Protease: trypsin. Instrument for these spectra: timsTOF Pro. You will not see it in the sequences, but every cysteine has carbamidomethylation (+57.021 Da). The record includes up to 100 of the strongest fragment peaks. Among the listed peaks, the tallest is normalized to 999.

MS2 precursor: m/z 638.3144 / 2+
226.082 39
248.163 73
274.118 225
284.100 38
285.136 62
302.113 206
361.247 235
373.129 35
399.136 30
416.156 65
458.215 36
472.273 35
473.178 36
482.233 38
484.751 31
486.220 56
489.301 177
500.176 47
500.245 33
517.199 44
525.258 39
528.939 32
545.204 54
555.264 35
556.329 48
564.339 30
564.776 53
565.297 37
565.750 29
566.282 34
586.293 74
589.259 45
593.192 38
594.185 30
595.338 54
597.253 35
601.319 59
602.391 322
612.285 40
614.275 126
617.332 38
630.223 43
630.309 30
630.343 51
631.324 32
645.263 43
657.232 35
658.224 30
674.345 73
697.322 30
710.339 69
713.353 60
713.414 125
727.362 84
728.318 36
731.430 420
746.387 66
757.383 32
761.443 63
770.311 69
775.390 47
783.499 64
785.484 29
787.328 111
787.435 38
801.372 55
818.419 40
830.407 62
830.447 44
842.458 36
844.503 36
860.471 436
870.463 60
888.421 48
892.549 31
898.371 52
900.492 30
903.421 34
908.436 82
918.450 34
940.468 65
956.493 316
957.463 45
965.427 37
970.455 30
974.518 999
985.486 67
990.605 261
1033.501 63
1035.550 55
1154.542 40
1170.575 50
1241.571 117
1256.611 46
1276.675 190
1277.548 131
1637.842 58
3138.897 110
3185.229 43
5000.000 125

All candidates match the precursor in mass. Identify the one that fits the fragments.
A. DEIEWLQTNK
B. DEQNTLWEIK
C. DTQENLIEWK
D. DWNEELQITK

Option D: DWNEELQITK.

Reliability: 99%
Interpreted peaks: 248.163 -> y2; 274.118 -> a2; 284.100 -> b2-H2O; 302.113 -> b2; 361.247 -> y3; 399.136 -> b3-NH3; 416.156 -> b3; 472.273 -> y4-NH3; 486.220 -> internal-NEEL; 489.301 -> y4; 545.204 -> b4; 602.391 -> y5; 713.414 -> y6-H2O; 731.430 -> y6; 770.311 -> b6-NH3; 787.328 -> b6; 842.458 -> y7-H2O; 860.471 -> y7; 898.371 -> b7-NH3; 956.493 -> y8-H2O; 974.518 -> y8